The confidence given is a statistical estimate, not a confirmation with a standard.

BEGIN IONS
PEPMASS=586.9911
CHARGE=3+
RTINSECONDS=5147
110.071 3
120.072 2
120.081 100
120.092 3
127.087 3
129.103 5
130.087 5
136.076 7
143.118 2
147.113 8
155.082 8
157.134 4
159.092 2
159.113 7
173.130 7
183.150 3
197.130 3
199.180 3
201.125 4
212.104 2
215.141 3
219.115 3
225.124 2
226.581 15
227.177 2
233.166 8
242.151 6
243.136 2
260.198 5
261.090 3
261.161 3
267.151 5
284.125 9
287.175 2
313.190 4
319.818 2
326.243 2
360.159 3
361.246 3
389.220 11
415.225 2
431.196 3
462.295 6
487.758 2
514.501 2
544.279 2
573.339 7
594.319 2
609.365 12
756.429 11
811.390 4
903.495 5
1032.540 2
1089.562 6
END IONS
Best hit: FLQLAPGEFFFTTLK
Match confidence: 0.99
Modifications: none | Chemical formula: C88H127N17O21 | Error: +6.9 ppm | Matched intensity: 69% | Bond coverage: 12 of 14 | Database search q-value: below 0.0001 | Neutral mass: 1757.951 Da | Residues the ladder does not order: F1-L2, L4-A5
Peak labels: 147.113: y1, 260.198: y2, 361.246: y3, 462.295: y4, 609.365: y5, 756.429: y6, 903.495: y7, 1032.540: y8, 1089.562: y9, 261.161: b2, 389.220: b3, 573.339: b5, 129.103: y1-18, 130.087: y1-17, 233.166: a2, 127.087: internal PG-28, 155.082: internal PG, 197.130: internal TL-18, 215.141: internal TL, 242.151: internal LQ, 284.125: internal PGE, 313.190: internal QLA, 431.196: internal PGEF, 120.081: imm F

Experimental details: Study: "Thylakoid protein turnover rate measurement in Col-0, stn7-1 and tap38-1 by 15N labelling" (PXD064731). Organism: Arabidopsis thaliana. Proteins were digested with trypsin. Measured on Orbitrap Exploris 240 (HCD).